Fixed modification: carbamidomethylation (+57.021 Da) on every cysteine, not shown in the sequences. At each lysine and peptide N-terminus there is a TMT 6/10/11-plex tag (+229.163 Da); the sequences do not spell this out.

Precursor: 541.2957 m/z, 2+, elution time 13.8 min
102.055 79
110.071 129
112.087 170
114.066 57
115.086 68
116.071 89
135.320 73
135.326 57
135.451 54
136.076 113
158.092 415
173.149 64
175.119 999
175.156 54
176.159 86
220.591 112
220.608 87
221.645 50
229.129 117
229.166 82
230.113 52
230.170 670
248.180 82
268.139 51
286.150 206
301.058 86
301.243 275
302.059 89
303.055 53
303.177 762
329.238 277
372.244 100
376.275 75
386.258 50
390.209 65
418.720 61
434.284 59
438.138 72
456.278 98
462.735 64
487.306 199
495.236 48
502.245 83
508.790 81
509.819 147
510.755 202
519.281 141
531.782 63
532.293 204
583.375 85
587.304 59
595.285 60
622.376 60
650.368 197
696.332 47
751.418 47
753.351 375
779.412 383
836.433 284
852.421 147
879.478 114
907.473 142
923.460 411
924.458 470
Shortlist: {"VGTYEGAR": "99%"}
Monoisotopic mass: 1080.5767 Da; Matched intensity: 61%; Source protein: Inosine-5'-monophosphate dehydrogenase (guaB, A0A6P1ZEJ9); Residues: 276-283; Taxon: Oceanidesulfovibrio marinus; Observed mass: 1080.577 Da; Order not fixed by the main ion series: none
Fragment matches: [(102.055, "imm. E"), (112.087, "imm. R-NH3"), (136.076, "imm. Y"), (158.092, "y1-NH3"), (175.119, "y1"), (229.129, "y2-NH3"), (230.170, "intact tag"), (286.150, "y3-NH3"), (301.243, "a1"), (303.177, "y3"), (329.238, "b1"), (386.258, "b2"), (487.306, "b3"), (532.293, "precursor-H2O++"), (595.285, "y5"), (622.376, "a4"), (650.368, "b4"), (696.332, "y6"), (751.418, "a5"), (753.351, "y7"), (779.412, "b5"), (836.433, "b6"), (879.478, "a7"), (907.473, "b7")]

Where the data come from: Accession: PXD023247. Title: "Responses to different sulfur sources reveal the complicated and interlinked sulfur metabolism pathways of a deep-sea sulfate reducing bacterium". Species sampled: Oceanidesulfovibrio marinus. The sample: run type: fraction series; strain: CS1; material: cells. The protease used was trypsin. MS2 spectra: HCD, acquired on Q Exactive Plus.